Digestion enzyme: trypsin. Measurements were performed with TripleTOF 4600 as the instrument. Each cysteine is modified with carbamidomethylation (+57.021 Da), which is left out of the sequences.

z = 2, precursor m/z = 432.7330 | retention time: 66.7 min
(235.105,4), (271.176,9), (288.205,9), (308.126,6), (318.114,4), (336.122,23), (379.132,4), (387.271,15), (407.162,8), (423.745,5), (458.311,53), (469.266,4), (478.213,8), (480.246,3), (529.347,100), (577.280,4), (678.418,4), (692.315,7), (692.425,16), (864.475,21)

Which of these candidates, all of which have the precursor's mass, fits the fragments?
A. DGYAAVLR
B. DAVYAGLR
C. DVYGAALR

The peptide is DGYAAVLR (A).

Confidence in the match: very high, 99%
Matched peaks: 529.347 y5 | 458.311 y4 | 336.122 b3 | 692.425 y6 | 387.271 y3 | 271.176 y2-NH3 | 288.205 y2 | 407.162 b4 | 308.126 a3 | 318.114 b3-H2O